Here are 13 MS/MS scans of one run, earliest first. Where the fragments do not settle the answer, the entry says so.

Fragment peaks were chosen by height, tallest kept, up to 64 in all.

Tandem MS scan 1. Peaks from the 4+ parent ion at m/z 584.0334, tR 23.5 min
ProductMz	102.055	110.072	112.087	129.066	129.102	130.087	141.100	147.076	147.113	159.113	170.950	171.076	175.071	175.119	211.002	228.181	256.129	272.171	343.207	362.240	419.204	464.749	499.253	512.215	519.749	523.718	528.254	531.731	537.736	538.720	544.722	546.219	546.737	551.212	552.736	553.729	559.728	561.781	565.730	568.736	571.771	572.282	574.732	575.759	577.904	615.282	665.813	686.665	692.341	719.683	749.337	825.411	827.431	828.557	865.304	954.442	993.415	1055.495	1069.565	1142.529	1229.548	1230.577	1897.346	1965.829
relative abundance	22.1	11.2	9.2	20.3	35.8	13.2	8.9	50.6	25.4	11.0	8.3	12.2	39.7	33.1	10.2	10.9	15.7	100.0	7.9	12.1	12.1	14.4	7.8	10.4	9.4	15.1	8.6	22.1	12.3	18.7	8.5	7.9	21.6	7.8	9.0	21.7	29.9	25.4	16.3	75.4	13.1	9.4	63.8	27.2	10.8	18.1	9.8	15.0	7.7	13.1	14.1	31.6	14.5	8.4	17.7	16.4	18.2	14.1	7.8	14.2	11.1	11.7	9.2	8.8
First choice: SSVSRPATTNTSSTEGNYESKK picked at isotope +2
ID confidence: 90%
Order not shown by the fragments: S4-N10, G16-E19, S20-K21
Interpreted peaks: 147.113 [y1] | 362.240 [y3] | 825.411 [y7] | 954.442 [y8] | 1055.495 [y9] | 528.254 [y9(2+)] | 1142.529 [y10] | 571.771 [y10(2+)] | 1229.548 [y11] | 615.282 [y11(2+)] | 665.813 [y12(2+)] | 686.665 [y19(3+)] | 719.683 [y20(3+)] | 175.071 [b2] | 129.102 [y1-H2O] | 130.087 [y1-NH3] | 519.749 [y9-NH3(2+)] | 256.129 [b3-H2O] | 499.253 [b5-H2O] | 147.076 [a2] | 343.207 [internal-VSR] | 102.055 [imm. E] | 112.087 [imm. R-NH3]

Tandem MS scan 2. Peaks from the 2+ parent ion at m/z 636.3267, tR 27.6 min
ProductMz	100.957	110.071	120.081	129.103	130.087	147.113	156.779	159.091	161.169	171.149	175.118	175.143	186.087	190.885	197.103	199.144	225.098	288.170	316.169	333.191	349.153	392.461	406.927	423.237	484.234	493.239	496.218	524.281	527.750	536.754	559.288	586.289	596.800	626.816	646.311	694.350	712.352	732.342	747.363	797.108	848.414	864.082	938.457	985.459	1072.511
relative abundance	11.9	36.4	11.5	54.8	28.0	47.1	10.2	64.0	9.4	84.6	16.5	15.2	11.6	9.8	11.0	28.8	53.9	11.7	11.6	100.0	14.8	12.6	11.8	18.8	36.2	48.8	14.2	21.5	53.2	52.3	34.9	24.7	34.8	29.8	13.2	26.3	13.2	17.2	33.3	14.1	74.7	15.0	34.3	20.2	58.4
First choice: VVSHTTSPEWK picked at isotope +1
ID confidence: 99%
Order not shown by the fragments: P8-E9
Interpreted peaks: 147.113 [y1] | 333.191 [y2] | 559.288 [y4] | 646.311 [y5] | 747.363 [y6] | 848.414 [y7] | 985.459 [y8] | 493.239 [y8(2+)] | 1072.511 [y9] | 536.754 [y9(2+)] | 586.289 [y10(2+)] | 199.144 [b2] | 423.237 [b4] | 524.281 [b5] | 712.352 [b7] | 938.457 [b9] | 129.103 [y1-H2O] | 130.087 [y1-NH3] | 316.169 [y2-NH3] | 484.234 [y8-H2O(2+)] | 527.750 [y9-H2O(2+)] | 694.350 [b7-H2O] | 171.149 [a2] | 626.816 [precursor-H2O(2+)] | 197.103 [internal-SH-CO] | 225.098 [internal-SH] | 110.071 [imm. H] | 159.091 [imm. W]

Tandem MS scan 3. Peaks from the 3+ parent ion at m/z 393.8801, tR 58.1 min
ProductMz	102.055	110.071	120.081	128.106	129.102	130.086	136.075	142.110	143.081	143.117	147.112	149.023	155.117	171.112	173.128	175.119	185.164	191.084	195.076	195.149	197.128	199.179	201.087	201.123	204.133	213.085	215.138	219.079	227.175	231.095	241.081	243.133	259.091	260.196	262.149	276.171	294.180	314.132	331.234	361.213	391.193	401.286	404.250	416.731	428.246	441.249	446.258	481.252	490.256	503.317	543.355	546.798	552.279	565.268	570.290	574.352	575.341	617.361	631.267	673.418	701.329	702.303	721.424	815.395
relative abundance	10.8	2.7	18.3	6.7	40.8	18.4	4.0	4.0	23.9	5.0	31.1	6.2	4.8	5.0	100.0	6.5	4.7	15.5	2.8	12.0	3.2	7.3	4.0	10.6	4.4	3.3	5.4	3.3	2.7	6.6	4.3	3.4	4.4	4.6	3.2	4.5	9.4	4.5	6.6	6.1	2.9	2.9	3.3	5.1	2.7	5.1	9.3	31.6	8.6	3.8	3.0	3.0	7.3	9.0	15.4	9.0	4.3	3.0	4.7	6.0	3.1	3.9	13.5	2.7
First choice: SIEQ[Deamidated]FKDALK
ID confidence: 95%
Order not shown by the fragments: E3-Q4
Interpreted peaks: 147.112 [y1] | 260.196 [y2] | 331.234 [y3] | 446.258 [y4] | 574.352 [y5] | 721.424 [y6] | 361.213 [y6(2+)] | 490.256 [y8(2+)] | 546.798 [y9(2+)] | 201.123 [b2] | 129.102 [y1-H2O] | 130.086 [y1-NH3] | 428.246 [y4-H2O] | 416.731 [y7-H2O(2+)] | 481.252 [y8-H2O(2+)] | 173.128 [a2] | 215.138 [internal-IE-CO] | 231.095 [internal-EQ[Deamidated]-CO] | 241.081 [internal-EQ[Deamidated]-H2O] | 243.133 [internal-IE] | 259.091 [internal-EQ[Deamidated]] | 276.171 [internal-FK] | 391.193 [internal-FKD] | 102.055 [imm. E] | 120.081 [imm. F]

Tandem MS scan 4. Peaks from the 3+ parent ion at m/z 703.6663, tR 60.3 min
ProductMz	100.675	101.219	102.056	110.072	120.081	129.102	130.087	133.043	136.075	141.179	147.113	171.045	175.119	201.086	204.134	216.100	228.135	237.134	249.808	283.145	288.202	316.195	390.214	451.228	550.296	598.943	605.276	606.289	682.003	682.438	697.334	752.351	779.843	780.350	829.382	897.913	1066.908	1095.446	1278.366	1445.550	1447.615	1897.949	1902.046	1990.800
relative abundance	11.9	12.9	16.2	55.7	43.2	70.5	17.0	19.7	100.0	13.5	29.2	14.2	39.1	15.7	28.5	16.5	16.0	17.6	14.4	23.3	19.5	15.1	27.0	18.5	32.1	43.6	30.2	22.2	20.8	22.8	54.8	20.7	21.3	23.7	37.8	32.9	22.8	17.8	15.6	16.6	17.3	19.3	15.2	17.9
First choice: EAIHVISC[Carbamidomethyl]GYEDKSEWGK picked at isotope +1
ID confidence: 90%
Order not shown by the fragments: E1-A2, I6-K13, S14-E15
Interpreted peaks: 147.113 [y1] | 204.134 [y2] | 390.214 [y3] | 606.289 [y5] | 779.843 [y13(2+)] | 829.382 [y14(2+)] | 897.913 [y15(2+)] | 598.943 [y15(3+)] | 201.086 [b2] | 451.228 [b4] | 550.296 [b5] | 129.102 [y1-H2O] | 130.087 [y1-NH3] | 102.056 [a1] | 697.334 [precursor-H2O(3+)] | 237.134 [internal-HV] | 110.072 [imm. H] | 133.043 [imm. C(cam)] | 136.075 [imm. Y] | 780.350 [y13(2+) 13C]

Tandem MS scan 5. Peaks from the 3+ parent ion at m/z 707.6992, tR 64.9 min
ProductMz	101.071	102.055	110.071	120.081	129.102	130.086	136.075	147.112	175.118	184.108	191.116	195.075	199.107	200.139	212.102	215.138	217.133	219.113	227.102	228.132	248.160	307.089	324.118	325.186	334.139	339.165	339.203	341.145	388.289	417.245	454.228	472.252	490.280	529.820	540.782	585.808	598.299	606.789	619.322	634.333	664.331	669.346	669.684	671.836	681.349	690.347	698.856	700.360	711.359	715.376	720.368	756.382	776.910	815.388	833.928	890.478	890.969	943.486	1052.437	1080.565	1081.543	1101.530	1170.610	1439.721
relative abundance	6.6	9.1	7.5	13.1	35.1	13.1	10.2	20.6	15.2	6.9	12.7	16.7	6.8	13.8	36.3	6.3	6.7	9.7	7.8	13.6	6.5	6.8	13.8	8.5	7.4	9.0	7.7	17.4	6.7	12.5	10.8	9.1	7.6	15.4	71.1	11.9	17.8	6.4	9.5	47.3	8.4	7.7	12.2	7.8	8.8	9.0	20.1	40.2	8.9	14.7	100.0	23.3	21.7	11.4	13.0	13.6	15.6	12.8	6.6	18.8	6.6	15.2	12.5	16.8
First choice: NPELNIPLQTAC[Carbamidomethyl]HEDLKK picked at isotope +1
ID confidence: 99%
Order not shown by the fragments: L8-Q9, T10-D15, L16-K17
Interpreted peaks: 147.112 [y1] | 388.289 [y3] | 1101.530 [y9] | 671.836 [y11(2+)] | 1439.721 [y12] | 720.368 [y12(2+)] | 776.910 [y13(2+)] | 833.928 [y14(2+)] | 890.478 [y15(2+)] | 669.346 [y17(3+)] | 212.102 [b2] | 341.145 [b3] | 454.228 [b4] | 681.349 [b6] | 129.102 [y1-H2O] | 130.086 [y1-NH3] | 606.789 [y10-NH3(2+)] | 711.359 [y12-H2O(2+)] | 195.075 [b2-NH3] | 324.118 [b3-NH3] | 664.331 [b6-NH3] | 184.108 [a2] | 325.186 [internal-NIP] | 339.203 [internal-PLQ] | 101.071 [imm. Q] | 102.055 [imm. E] | 110.071 [imm. H] | 669.684 [y17(3+) 13C]

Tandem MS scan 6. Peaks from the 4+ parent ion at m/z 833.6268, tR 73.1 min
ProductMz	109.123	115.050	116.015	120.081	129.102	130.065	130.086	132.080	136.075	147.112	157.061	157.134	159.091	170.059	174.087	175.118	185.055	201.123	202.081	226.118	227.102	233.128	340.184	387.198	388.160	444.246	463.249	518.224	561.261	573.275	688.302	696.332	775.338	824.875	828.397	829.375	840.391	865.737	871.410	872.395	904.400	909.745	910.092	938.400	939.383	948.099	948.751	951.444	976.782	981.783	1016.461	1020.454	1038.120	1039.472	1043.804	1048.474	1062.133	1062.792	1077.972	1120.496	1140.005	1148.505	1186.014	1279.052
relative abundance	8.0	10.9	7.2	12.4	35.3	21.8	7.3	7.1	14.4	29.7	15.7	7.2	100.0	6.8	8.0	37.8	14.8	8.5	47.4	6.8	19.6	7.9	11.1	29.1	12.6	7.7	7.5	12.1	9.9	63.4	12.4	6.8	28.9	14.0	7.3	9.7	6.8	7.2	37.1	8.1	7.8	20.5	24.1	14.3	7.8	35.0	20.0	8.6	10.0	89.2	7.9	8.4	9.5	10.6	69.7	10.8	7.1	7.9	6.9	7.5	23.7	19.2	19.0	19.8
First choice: SNWTDDEREPAQNLRPQGGSGPYSDWPDR picked at isotope +1
ID confidence: 85%
Next best: SNWTDDEREPAQ[Deamidated]NLRPQGGSGPYSDWPDR (10%)
Deamidation and a 13C precursor both add about 1 Da.
Order not shown by the fragments: S1-N2, R8-Q12, N13-G21, P27-D28
Interpreted peaks, assuming the first: 175.118 [y1] | 387.198 [y3] | 573.275 [y4] | 688.302 [y5] | 775.338 [y6] | 938.400 [y7] | 518.224 [y8(2+)] | 951.444 [y17(2+)] | 828.397 [y22(3+)] | 871.410 [y23(3+)] | 909.745 [y24(3+)] | 948.099 [y25(3+)] | 981.783 [y26(3+)] | 1043.804 [y27(3+)] | 202.081 [b2] | 388.160 [b3] | 1148.505 [b21(2+)] | 829.375 [y15-NH3(2+)] | 185.055 [b2-NH3] | 1039.472 [b18-NH3(2+)] | 1140.005 [b21-NH3(2+)] | 174.087 [a2] | 115.050 [internal-GG] | 226.118 [internal-PQ] | 227.102 [internal-EP] | 136.075 [imm. Y] | 159.091 [imm. W]

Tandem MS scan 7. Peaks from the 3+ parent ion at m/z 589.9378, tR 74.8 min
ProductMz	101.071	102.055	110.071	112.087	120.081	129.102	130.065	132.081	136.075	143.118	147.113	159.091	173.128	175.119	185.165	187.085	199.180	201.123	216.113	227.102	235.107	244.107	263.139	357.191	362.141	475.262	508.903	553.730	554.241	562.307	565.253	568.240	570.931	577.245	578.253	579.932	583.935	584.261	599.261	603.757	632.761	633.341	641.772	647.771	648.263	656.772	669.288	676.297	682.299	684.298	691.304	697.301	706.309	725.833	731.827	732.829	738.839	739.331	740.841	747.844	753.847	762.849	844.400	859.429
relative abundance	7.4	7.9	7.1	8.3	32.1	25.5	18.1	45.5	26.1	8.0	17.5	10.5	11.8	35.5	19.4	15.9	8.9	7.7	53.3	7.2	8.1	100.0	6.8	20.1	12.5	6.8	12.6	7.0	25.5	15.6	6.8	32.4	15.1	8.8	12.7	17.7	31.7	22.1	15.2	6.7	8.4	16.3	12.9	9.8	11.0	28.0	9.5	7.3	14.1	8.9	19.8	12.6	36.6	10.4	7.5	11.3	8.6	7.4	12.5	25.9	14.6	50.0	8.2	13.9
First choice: GWLVDNVSPEASAQTR with a calcium ion in place of two protons (+37.947 Da) (unlocalised)
ID confidence: 40%
Next best: something else (60%)
Interpreted peaks: 175.119 [y1] | 475.262 [y4] | 859.429 [y8] | 656.772 [y12(2+)] | 706.309 [y13(2+)] | 762.849 [y14(2+)] | 508.903 [y14(3+)] | 570.931 [y15(3+)] | 244.107 [b2] | 357.191 [b3] | 647.771 [y12-H2O(2+)] | 648.263 [y12-NH3(2+)] | 697.301 [y13-H2O(2+)] | 753.847 [y14-H2O(2+)] | 216.113 [a2] | 583.935 [precursor-H2O(3+)] | 584.261 [precursor-NH3(3+)] | 227.102 [internal-PE] | 101.071 [imm. Q] | 102.055 [imm. E] | 112.087 [imm. R-NH3] | 159.091 [imm. W]

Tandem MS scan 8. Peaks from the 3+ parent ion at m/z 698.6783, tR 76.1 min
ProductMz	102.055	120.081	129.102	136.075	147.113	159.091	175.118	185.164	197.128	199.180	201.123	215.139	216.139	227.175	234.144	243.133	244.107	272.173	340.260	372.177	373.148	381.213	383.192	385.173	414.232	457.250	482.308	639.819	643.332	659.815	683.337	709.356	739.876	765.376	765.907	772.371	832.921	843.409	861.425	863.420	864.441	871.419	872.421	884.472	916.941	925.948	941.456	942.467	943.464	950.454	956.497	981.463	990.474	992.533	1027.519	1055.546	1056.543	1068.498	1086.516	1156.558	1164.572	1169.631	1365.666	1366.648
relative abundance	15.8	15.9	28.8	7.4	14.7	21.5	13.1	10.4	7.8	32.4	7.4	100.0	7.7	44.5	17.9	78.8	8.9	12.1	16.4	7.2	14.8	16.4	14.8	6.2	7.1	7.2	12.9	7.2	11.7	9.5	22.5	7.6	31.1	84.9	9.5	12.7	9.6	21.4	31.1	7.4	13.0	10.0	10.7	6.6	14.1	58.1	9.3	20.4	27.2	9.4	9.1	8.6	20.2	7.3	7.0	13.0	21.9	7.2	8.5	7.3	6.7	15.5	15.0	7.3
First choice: LEEGWLSNGDKVPSAEFSK picked at isotope +1
ID confidence: 99%
Order not shown by the fragments: G9-D10, P13-E16
Interpreted peaks: 147.113 [y1] | 234.144 [y2] | 381.213 [y3] | 765.376 [y7] | 383.192 [y7(2+)] | 864.441 [y8] | 992.533 [y9] | 1164.572 [y11] | 639.819 [y12(2+)] | 1365.666 [y13] | 683.337 [y13(2+)] | 739.876 [y14(2+)] | 832.921 [y15(2+)] | 861.425 [y16(2+)] | 925.948 [y17(2+)] | 990.474 [y18(2+)] | 243.133 [b2] | 372.177 [b3] | 129.102 [y1-H2O] | 916.941 [y17-H2O(2+)] | 981.463 [y18-H2O(2+)] | 215.139 [a2] | 197.128 [internal-VP] | 201.123 [internal-LS] | 244.107 [internal-GW] | 373.148 [internal-EGW] | 385.173 [internal-PSAE] | 102.055 [imm. E] | 120.081 [imm. F] | 159.091 [imm. W] | 216.139 [a2 13C]

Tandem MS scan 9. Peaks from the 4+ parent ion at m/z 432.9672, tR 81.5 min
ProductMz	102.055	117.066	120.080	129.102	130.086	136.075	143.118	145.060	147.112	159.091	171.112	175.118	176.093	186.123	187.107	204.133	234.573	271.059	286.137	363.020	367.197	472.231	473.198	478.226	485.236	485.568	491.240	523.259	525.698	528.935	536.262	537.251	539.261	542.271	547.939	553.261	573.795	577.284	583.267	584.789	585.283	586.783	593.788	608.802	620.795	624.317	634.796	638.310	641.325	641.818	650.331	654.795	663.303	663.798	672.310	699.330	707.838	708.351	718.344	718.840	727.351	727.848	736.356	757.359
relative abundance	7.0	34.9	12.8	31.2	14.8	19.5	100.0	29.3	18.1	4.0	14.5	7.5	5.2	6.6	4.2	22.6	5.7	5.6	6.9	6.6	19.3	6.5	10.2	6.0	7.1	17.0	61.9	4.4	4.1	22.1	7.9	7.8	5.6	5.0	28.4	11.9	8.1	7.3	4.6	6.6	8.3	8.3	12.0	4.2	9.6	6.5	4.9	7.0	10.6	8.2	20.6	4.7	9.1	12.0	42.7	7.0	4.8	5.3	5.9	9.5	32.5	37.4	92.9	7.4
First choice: no peptide assigned

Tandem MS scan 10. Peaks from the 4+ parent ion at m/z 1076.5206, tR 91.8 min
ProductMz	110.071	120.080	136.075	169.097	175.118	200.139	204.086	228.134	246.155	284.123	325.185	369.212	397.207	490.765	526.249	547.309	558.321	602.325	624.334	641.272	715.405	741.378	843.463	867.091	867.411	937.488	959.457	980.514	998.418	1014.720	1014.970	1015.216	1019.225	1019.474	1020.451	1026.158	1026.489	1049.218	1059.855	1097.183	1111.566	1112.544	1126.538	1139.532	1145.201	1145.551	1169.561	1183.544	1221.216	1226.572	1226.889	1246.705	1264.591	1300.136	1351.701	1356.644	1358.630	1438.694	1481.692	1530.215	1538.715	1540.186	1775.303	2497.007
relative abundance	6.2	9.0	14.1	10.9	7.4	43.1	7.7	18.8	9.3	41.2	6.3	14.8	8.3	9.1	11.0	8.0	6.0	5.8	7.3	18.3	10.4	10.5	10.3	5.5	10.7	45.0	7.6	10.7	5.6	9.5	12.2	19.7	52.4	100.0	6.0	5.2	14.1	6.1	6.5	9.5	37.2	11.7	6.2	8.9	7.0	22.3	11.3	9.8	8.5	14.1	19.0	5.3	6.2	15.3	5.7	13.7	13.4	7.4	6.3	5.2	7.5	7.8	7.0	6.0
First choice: NLPADIEDGSNVNSYIFDDPNHPPQSIEEIHQLINEAR picked at isotope +2
ID confidence: 95%
Order not shown by the fragments: N1-L2, A4-I6, G9-S10, N11-V12, S14-Y15, P20-H22, P23-I27, I34-E36
Interpreted peaks: 175.118 [y1] | 246.155 [y2] | 602.325 [y5] | 715.405 [y6] | 843.463 [y7] | 980.514 [y8] | 490.765 [y8(2+)] | 547.309 [y9(2+)] | 1351.701 [y11] | 937.488 [y16(2+)] | 1111.566 [y19(2+)] | 741.378 [y19(3+)] | 1226.572 [y21(2+)] | 1300.136 [y22(2+)] | 867.091 [y22(3+)] | 1356.644 [y23(2+)] | 1481.692 [y25(2+)] | 1538.715 [y26(2+)] | 1026.158 [y26(3+)] | 1097.183 [y28(3+)] | 1145.201 [y30(3+)] | 1183.544 [y31(3+)] | 1358.630 [y36(3+)] | 1019.225 [y36(4+)] | 228.134 [b2] | 325.185 [b3] | 624.334 [b6] | 1540.186 [b28(2+)] | 1530.215 [y26-NH3(2+)] | 200.139 [a2] | 169.097 [internal-PA] | 284.123 [internal-PAD] | 397.207 [internal-LPAD] | 526.249 [internal-PADIE] | 641.272 [internal-PADIED] | 110.071 [imm. H] | 120.080 [imm. F] | 136.075 [imm. Y] | 1019.474 [y36(4+) 13C] | 1026.489 [y26(3+) 13C]

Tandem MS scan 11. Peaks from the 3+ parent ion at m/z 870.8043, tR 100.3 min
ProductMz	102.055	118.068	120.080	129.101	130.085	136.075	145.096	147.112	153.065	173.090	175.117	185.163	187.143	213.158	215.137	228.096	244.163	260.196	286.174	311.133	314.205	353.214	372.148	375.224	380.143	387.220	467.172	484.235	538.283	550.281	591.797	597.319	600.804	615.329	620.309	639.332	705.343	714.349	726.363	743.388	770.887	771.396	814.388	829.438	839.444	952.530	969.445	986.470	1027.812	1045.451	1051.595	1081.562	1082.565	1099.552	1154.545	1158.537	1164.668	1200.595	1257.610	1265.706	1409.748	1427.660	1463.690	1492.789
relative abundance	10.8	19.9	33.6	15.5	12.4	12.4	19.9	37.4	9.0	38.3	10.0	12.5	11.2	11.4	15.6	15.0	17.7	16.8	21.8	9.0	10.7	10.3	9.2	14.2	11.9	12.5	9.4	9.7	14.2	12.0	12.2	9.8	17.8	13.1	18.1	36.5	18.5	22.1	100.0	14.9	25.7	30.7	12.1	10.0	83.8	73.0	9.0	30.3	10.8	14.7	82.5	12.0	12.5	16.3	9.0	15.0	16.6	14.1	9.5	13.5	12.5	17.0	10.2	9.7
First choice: TALTDLQNELTGSTIVLLSTYDLK picked at isotope +1
ID confidence: 99%
Order not shown by the fragments: T1-A2, D5-L6, N8-E9, S13-T14
Interpreted peaks: 147.112 [y1] | 260.196 [y2] | 375.224 [y3] | 538.283 [y4] | 639.332 [y5] | 726.363 [y6] | 839.444 [y7] | 952.530 [y8] | 1051.595 [y9] | 1164.668 [y10] | 173.090 [b2] | 286.174 [b3] | 387.220 [b4] | 615.329 [b6] | 743.388 [b7] | 986.470 [b9] | 1099.552 [b10] | 1200.595 [b11] | 1257.610 [b12] | 129.101 [y1-H2O] | 130.085 [y1-NH3] | 484.235 [b5-H2O] | 597.319 [b6-H2O] | 969.445 [b9-NH3] | 145.096 [a2] | 185.163 [internal-IV-CO] | 187.143 [internal-LT-CO] | 213.158 [internal-IV] | 215.137 [internal-LT] | 314.205 [internal-TIV] | 372.148 [internal-QNE] | 380.143 [internal-TYD] | 467.172 [internal-STYD] | 102.055 [imm. E] | 136.075 [imm. Y]

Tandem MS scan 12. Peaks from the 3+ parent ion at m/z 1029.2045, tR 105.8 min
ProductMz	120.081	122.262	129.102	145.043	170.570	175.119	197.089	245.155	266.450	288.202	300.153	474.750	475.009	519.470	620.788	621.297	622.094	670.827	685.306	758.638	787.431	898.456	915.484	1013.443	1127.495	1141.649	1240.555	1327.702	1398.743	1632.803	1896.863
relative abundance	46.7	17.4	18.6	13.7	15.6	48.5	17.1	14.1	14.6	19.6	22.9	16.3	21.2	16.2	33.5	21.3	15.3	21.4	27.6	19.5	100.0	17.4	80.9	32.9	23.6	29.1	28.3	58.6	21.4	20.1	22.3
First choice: AQQEEVGDGVNLVISFAGELLQGAEELIR picked at isotope +1
ID confidence: 90%
Order not shown by the fragments: A1-V6, G7-V10, V13-F16, G18-E19, G23-L27
Interpreted peaks: 175.119 [y1] | 288.202 [y2] | 787.431 [y7] | 915.484 [y8] | 1141.649 [y10] | 1327.702 [y12] | 1398.743 [y13] | 685.306 [b6] | 1013.443 [b10] | 1127.495 [b11] | 1240.555 [b12] | 898.456 [y8-NH3] | 300.153 [internal-GEL] | 120.081 [imm. F]

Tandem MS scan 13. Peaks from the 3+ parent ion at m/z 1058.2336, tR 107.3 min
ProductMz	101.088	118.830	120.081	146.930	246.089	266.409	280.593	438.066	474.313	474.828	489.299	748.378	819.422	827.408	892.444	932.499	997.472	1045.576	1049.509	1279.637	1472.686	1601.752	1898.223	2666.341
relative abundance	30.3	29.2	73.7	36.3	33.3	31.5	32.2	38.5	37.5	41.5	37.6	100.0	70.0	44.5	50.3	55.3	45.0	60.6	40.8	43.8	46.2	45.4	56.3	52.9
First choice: AISSLEGVVDHGLFLNMATAVIIAGSDGVSVK picked at isotope +2
ID confidence: 60%
Next best: something else (40%)
Interpreted peaks: 489.299 [y5] | 748.378 [y8] | 819.422 [y9] | 932.499 [y10] | 1045.576 [y11] | 892.444 [b17(2+)] | 120.081 [imm. F]

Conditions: Species sampled: Marchantia polymorpha. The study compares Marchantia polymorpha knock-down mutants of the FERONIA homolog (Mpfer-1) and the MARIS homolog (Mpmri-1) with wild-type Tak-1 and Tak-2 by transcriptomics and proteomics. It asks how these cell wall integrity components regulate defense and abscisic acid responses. The sample: run type: fraction series; material: thallus with rhizoids; pooled conditions: Tak-1, Tak-2, Mpfer-1, Mpmri-1; extract: strong cation exchange fractionation; fraction: SCX fraction 8. Peptides were generated by digestion with trypsin. Measured on Q Exactive Plus (HCD).